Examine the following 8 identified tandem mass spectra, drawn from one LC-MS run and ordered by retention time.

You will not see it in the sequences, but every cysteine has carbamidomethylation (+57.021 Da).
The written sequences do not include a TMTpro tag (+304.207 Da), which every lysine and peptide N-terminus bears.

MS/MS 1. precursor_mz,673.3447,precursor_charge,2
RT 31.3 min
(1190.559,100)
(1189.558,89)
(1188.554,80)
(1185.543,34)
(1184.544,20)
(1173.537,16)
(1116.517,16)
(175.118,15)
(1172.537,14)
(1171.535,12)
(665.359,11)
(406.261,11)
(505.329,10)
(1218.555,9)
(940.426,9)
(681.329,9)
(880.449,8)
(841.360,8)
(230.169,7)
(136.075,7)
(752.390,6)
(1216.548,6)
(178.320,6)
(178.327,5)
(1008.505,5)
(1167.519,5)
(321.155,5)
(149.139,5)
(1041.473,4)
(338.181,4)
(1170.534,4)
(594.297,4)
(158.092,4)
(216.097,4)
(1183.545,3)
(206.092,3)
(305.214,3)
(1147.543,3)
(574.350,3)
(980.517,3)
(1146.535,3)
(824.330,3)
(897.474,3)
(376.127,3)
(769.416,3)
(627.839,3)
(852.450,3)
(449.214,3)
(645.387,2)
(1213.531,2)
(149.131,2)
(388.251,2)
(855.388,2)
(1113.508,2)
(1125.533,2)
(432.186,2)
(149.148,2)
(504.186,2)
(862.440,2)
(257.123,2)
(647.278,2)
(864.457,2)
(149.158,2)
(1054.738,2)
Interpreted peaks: 175.118: y1, 338.181: y2, 594.297: y4, 681.329: y5, 841.360: y6, 940.426: y7, 406.261: b1, 505.329: b2, 665.359: b3, 752.390: b4, 880.449: b5, 1008.505: b6, 158.092: y1-17, 321.155: y2-17, 449.214: y3-17, 824.330: y6-17, 862.440: b5-18, 852.450: a5, 980.517: a6, 136.075: imm. Y, 305.214: cleaved tag
Sequences that fit:
1. TVCSQQYR (high, 99%)
PTMs: only the fixed ones | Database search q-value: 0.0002 | Taxon: Homo sapiens

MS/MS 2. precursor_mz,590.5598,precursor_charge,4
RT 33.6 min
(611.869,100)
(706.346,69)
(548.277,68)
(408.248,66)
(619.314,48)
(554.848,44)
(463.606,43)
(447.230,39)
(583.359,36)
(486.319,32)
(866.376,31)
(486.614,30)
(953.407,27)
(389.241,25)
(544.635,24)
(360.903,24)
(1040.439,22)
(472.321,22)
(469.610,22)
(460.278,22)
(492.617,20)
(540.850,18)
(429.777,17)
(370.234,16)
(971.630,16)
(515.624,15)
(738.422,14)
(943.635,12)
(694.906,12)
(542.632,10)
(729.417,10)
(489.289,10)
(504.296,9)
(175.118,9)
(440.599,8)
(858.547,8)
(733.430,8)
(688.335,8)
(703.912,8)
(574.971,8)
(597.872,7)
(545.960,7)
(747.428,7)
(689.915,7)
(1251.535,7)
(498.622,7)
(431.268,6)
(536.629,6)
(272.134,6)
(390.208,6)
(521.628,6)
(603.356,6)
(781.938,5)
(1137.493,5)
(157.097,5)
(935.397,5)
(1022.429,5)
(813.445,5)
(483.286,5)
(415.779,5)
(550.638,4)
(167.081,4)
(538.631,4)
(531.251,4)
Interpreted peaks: 175.118: y1, 390.208: y3, 447.230: y4, 548.277: y5, 619.314: y6, 706.346: y7, 866.376: y8, 953.407: y9, 1040.439: y10, 1137.493: y11, 1251.535: y13, 858.547: b5, 429.777: b5^2, 971.630: b6, 486.319: b6^2, 554.848: b7^2, 370.234: b7^3, 583.359: b8^2, 389.241: b8^3, 611.869: b9^2, 408.248: b9^3, 440.599: b10^3, 703.912: b11^2, 469.610: b11^3, 747.428: b12^2, 498.622: b12^3, 272.134: y2-17, 531.251: y5-17, 688.335: y7-18, 935.397: y9-18, 1022.429: y10-18, 603.356: b9-17^2, 694.906: b11-18^2, 738.422: b12-18^2, 943.635: a6
Sequences that fit:
1. RVLGQLHGGPSSCSATGTNR (high, 99%)
PTMs: only the fixed ones | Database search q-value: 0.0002 | Taxon: Achromobacter lyticus

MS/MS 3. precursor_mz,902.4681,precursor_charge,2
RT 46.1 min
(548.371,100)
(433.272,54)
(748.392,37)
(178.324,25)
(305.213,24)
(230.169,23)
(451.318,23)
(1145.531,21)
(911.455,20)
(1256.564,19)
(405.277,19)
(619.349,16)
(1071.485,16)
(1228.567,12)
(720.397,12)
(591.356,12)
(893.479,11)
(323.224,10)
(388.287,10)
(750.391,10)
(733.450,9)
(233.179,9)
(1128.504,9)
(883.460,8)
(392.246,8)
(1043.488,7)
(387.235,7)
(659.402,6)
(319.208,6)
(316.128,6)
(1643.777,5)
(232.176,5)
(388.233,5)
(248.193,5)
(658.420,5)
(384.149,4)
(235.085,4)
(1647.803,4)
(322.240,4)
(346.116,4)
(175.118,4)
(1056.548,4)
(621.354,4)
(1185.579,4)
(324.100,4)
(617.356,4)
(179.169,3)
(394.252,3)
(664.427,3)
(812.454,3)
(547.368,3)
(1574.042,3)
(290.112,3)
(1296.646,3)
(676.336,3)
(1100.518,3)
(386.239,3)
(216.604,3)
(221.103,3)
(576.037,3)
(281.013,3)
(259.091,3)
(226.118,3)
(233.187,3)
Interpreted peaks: 451.318: y1, 548.371: y2, 733.450: y4, 893.479: y5, 1056.548: y6, 1185.579: y7, 433.272: b1, 619.349: b2, 748.392: b3, 911.455: b4, 1071.485: b5, 1128.504: b6, 1256.564: b7, 658.420: y3-18, 659.402: y3-17, 405.277: a1, 591.356: a2, 720.397: a3, 883.460: a4, 1043.488: a5, 1100.518: a6, 1228.567: a7, 226.118: int QP, 316.128: int WE, 324.100: int YC, 346.116: int CGQ, 305.213: cleaved tag
Sequences that fit:
1. QWEYCGQPK (high, 99%)
PTMs: only the fixed ones | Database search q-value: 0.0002 | Taxon: Homo sapiens

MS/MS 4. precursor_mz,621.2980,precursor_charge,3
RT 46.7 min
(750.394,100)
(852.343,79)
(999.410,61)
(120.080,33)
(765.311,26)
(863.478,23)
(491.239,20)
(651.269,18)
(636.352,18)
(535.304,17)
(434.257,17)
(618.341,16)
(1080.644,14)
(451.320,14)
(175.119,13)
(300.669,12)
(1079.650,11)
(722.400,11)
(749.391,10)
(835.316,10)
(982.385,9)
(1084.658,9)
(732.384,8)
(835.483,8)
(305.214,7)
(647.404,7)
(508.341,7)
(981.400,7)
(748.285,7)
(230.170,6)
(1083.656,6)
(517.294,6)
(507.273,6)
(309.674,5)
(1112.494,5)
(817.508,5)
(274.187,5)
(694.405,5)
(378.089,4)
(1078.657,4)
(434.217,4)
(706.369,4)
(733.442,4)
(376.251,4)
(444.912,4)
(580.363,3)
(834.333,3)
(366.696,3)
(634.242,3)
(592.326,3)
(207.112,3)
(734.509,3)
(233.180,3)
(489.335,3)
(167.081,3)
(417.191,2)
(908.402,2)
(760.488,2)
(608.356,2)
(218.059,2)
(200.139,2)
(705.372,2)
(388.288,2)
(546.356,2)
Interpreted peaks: 175.119: y1, 274.187: y2, 434.217: y3, 491.239: y4, 651.269: y5, 765.311: y6, 852.343: y7, 999.410: y8, 1112.494: y9, 434.257: b1, 535.304: b2, 636.352: b3, 750.394: b4, 863.478: b5, 417.191: y3-17, 634.242: y5-17, 748.285: y6-17, 834.333: y7-18, 835.316: y7-17, 981.400: y8-18, 982.385: y8-17, 517.294: b2-18, 618.341: b3-18, 732.384: b4-18, 608.356: a3, 722.400: a4, 835.483: a5, 218.059: int CG, 378.089: int CGC, 120.080: imm. F, 305.214: cleaved tag
Sequences that fit:
1. ETTNIFSNCGCVR (high, 99%)
PTMs: only the fixed ones | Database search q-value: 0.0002 | Taxon: Homo sapiens

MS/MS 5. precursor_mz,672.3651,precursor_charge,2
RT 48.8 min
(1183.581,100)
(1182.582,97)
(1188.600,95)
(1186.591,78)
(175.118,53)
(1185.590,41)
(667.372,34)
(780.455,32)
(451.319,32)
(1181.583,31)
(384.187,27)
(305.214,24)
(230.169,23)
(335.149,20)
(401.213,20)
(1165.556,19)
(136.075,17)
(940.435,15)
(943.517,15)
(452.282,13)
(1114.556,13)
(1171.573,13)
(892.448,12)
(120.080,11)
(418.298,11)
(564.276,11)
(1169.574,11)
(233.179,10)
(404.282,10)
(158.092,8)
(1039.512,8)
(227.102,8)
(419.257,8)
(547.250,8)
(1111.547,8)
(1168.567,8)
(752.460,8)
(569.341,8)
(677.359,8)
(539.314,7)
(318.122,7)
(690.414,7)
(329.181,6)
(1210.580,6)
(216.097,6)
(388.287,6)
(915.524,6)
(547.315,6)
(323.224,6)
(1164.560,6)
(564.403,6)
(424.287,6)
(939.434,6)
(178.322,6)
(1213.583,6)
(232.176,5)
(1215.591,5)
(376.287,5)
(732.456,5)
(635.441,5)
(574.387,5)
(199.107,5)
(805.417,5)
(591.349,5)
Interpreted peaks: 175.118: y1, 401.213: y3, 564.276: y4, 677.359: y5, 805.417: y6, 892.448: y7, 452.282: b1, 539.314: b2, 667.372: b3, 780.455: b4, 943.517: b5, 158.092: y1-17, 384.187: y3-17, 547.250: y4-17, 424.287: a1, 752.460: a4, 915.524: a5, 329.181: int SQL, 120.080: imm. F, 136.075: imm. Y, 305.214: cleaved tag
Sequences that fit:
1. FSQLYPER (high, 99%)
PTMs: only the fixed ones | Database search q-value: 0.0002 | Taxon: Homo sapiens

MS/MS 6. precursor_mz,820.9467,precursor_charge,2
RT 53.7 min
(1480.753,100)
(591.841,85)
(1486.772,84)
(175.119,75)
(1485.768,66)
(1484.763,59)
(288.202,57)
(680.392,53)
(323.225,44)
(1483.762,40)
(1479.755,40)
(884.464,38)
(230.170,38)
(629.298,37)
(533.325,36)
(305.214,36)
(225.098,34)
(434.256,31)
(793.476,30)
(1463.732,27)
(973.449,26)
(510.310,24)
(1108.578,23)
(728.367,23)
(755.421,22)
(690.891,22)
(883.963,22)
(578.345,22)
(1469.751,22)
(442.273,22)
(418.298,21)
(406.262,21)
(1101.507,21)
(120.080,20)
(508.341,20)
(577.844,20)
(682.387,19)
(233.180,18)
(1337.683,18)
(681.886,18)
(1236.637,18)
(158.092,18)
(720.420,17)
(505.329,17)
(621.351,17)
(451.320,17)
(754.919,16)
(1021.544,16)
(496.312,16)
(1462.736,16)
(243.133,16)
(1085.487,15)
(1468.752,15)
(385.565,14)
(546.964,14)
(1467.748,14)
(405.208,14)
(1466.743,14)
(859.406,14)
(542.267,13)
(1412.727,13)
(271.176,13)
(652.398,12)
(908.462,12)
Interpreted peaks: 175.119: y1, 288.202: y2, 406.262: b1, 621.351: b3, 158.092: y1-17, 271.176: y2-17, 120.080: imm. F, 305.214: cleaved tag
Sequences that fit:
1. TQSINSAFAELR (fairly high, 90%)
PTMs: only the fixed ones | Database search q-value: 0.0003 | Taxon: Homo sapiens

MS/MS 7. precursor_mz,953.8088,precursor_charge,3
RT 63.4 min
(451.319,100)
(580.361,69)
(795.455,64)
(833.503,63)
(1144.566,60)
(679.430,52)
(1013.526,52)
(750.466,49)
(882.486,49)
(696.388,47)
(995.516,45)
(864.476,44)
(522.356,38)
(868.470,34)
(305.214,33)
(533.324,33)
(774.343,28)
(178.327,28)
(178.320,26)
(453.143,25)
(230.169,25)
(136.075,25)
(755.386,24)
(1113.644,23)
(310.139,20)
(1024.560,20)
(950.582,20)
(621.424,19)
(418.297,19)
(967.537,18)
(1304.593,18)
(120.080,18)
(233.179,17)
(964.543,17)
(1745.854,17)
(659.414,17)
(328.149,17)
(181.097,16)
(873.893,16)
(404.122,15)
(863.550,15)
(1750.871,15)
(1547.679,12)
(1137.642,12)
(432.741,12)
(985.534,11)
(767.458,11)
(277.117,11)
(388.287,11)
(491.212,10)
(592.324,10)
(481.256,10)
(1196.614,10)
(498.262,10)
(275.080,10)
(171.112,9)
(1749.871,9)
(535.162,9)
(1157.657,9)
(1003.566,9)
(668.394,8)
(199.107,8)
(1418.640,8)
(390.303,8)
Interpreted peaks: 451.319: y1, 580.361: y2, 679.430: y3, 750.466: y4, 863.550: y5, 950.582: y6, 1113.644: y7, 418.297: b1, 533.324: b2, 696.388: b3, 795.455: b4, 882.486: b5, 1013.526: b6, 1144.566: b7, 1304.593: b8, 1418.640: b9, 1547.679: b10, 864.476: b5-18, 995.516: b6-18, 390.303: a1, 668.394: a3, 767.458: a4, 985.534: a6, 171.112: int AV, 275.080: int CN, 404.122: int CNE, 535.162: int MCNE, 136.075: imm. Y, 305.214: cleaved tag
Sequences that fit:
1. LDYVSMMCNEQAYSLAVEK (high, 99%)
PTMs: only the fixed ones | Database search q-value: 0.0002 | Taxon: Homo sapiens

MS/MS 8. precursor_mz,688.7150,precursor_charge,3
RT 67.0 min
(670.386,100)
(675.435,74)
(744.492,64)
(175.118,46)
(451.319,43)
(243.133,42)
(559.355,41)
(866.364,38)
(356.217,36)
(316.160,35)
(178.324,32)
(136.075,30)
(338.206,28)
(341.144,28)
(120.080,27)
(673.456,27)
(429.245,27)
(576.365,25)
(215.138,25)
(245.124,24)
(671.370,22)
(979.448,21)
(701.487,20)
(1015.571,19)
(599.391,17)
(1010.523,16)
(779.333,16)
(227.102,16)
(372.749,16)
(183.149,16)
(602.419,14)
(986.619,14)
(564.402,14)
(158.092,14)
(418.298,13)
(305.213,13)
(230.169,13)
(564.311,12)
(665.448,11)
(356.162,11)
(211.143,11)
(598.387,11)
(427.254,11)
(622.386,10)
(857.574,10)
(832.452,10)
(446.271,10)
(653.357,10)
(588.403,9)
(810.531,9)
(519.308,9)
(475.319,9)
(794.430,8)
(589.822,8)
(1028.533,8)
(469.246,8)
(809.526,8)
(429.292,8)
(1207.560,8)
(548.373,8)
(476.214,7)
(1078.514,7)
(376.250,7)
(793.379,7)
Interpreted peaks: 175.118: y1, 779.333: y6, 866.364: y7, 979.448: y8, 1078.514: y9, 1207.560: y10, 418.298: b1, 602.419: b3, 673.456: b4, 744.492: b5, 857.574: b6, 986.619: b7, 158.092: y1-17, 305.213: cleaved tag
Sequences that fit:
1. ILAAAIEVLSTEDCVR (high, 99%)
PTMs: only the fixed ones | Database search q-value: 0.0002 | Taxon: Homo sapiens

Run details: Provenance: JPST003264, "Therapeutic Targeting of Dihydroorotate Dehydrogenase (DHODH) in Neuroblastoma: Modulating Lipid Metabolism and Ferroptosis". The analysed material came from Homo sapiens. The study tests whether the multi-kinase inhibitor Regorafenib acts through DHODH inhibition in neuroblastoma. Proteomes of SK-N-BE(2)C cells treated with Regorafenib or DMSO were compared with DHODH shRNA knockdown and LacZ control cells, three biological replicates each. All samples were multiplexed in one TMTpro 18-plex set and fractionated. Sample conditions: strain: SK-N-BE(2)C; material: cells; medium: DMEM with 10% fetal bovine serum; mixed conditions: Regorafenib vs DMSO vehicle, DHODH shRNA knockdown vs LacZ control; fraction: fraction 7. The proteins underwent trypsin digestion. Instrument used: Orbitrap Fusion Lumos. Fragmentation used: HCD.